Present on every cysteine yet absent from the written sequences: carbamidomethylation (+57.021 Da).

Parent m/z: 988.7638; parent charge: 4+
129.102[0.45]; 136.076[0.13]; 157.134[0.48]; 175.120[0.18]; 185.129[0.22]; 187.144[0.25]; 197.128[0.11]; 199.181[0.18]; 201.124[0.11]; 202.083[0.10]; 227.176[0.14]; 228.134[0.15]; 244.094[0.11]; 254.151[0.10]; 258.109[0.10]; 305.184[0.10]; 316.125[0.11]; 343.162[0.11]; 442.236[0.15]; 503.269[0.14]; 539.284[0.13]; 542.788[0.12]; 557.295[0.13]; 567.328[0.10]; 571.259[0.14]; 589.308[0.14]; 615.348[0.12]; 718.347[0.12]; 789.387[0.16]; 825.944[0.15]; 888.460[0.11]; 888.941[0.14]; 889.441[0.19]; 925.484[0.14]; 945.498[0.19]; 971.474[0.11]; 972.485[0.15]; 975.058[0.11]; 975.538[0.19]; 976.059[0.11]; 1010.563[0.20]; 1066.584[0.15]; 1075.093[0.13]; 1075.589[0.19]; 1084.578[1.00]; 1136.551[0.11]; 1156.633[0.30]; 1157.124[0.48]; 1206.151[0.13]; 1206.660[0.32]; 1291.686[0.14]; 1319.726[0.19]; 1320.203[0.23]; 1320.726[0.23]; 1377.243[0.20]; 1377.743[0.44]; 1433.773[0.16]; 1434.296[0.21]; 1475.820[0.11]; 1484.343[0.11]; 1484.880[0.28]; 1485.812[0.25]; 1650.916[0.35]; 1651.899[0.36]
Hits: {"AISNNEADAVTLDGGLVYEAGLKPNNLKPVVAEFHGTK": 0.90}
Precursor error: -3.0 ppm | Taxon: Bos taurus | Precursor neutral mass: 3951.026 Da | Residues the ladder does not order: A1-I2, S3-T11, G14-L16, G21-K23, P24-K28, P29-V30, G36-K38
Annotation: y10 1084.58, a2 157.13, y21^2+ isotope 1157.12, y1-H2O 129.10, y26^2+ isotope 1377.74, y15 1650.92, y22^2+ isotope 1206.66, y21^2+ 1156.63, b2 185.13, y26^2+ 1377.24, y19^2+ 1010.56, y20^2+ isotope 1075.59, y25^2+ 1319.73, y27^2+ 1433.77, y7 789.39, internal-GGL 228.13, y10-H2O 1066.58, y4 442.24, y15^2+ 825.94, y5 589.31, y22^2+ 1206.15, imm(Y) 136.08, y20^2+ 1075.09, y6 718.35, y10^2+ 542.79, y8 888.46, y18^2+ 975.06, internal-LDGG 343.16, internal-SNN 316.13, b3-H2O 254.15, y3 305.18, internal-ADA 258.11, internal-PNNLK 567.33

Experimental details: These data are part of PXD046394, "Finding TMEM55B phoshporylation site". The sample derives from Homo sapiens. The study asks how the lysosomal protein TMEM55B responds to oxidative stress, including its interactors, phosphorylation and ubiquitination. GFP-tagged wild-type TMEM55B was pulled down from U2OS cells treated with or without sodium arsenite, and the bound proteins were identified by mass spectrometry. Conditions of this sample: strain: U2OS; material: cells; genotype: TMEM55B wild type-GFP expression (adenovirus); extract: GFP pull-down, gel band, chymotrypsin digest. Acquired on Orbitrap Fusion Lumos with HCD.